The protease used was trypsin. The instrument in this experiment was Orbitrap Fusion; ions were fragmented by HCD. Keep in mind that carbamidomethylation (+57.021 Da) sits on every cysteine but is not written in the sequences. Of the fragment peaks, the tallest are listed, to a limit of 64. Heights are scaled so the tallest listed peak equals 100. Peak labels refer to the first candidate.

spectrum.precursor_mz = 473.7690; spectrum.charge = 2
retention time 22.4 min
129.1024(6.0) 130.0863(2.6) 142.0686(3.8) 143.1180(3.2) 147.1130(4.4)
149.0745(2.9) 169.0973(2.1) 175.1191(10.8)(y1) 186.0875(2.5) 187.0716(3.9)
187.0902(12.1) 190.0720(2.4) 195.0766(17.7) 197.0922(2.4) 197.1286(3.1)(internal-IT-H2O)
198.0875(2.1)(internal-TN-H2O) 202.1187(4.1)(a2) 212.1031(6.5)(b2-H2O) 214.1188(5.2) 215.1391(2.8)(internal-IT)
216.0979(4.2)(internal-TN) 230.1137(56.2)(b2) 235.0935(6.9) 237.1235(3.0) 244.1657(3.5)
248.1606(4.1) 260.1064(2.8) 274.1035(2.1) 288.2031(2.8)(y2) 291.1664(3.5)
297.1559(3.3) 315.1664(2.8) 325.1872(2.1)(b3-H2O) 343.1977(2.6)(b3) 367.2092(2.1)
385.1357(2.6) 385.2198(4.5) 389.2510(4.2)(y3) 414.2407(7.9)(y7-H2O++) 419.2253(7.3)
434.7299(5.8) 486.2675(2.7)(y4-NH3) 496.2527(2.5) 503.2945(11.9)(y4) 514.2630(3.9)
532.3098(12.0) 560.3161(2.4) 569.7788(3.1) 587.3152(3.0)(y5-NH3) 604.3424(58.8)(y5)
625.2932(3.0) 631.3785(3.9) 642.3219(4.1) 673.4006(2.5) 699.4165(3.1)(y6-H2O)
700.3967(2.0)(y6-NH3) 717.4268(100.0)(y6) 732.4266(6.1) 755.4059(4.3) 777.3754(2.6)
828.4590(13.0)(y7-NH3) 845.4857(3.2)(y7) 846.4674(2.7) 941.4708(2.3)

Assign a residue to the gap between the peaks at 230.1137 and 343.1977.
Spacing 113.0840 -> leucine or isoleucine (L/I), residue mass 113.0841.

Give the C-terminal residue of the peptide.
R, arginine.

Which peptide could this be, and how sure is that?
1. TQITNTIR (secure, 99%)
Likely interfering peptide: VNTVLGASGK, charge 2, m/z 473.27; its peaks: y1 147.1130, b2 214.1188, y3 291.1664, b3 315.1664, y5 419.2253, y6 532.3098, y7 631.3785, y8 732.4266, y9 846.4674